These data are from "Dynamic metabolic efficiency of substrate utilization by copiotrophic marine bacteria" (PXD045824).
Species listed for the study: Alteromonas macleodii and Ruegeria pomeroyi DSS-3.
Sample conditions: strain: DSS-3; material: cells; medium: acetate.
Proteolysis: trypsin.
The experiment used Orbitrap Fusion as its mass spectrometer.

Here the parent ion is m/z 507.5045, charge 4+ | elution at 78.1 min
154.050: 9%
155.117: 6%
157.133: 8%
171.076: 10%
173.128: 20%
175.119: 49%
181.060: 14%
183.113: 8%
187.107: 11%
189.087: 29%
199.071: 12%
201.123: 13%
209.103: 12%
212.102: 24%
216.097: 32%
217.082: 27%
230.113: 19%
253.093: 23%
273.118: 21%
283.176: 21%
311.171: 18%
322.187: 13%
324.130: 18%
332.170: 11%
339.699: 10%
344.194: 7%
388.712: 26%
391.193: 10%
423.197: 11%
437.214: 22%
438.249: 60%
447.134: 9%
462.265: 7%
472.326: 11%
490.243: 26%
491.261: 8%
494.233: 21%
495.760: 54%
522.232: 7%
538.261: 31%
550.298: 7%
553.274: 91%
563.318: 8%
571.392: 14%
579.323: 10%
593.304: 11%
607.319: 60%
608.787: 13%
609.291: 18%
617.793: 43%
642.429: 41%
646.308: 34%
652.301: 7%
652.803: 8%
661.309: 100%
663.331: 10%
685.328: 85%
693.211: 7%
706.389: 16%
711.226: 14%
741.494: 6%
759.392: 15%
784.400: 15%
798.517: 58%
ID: IAHDLGVSEDDVISMNRR
Conf.: 99%
Competing matches: nothing close
Theoretical neutral mass: 2025.9902 Da
Explained intensity: 60%
Cleavages seen: 12 of 17
Source protein: RNA polymerase sigma factor RpoH (rpoH-2, Q5LTK5)
Residues: 162-179
Taxon: Ruegeria pomeroyi
Annotation:
175.119 y1
663.331 y5
332.170 y5++
388.712 y6++
438.249 y7++
495.760 y8++
553.274 y9++
617.793 y10++
661.309 y11++
322.187 b3
437.214 b4
550.298 b5
607.319 b6
706.389 b7
646.308 y5-NH3
759.392 y6-NH3
608.787 y10-H2O++
652.301 y11-H2O++
652.803 y11-NH3++
157.133 a2
579.323 a6
173.128 internal IS-CO
183.113 internal IS-H2O
187.107 internal VS
189.087 internal SE-CO
199.071 internal SE-H2O
201.123 internal IS
209.103 internal AH
217.082 internal SE
253.093 internal HD
324.130 internal AHD
423.197 internal HDLG
447.134 internal SEDD
609.291 y10-H2O++ M+1
Probable co-eluting peptide: GATVFFTDR [z=2] - b3 230.113, y3 391.193, y4 538.261, y5 685.328, y6 784.400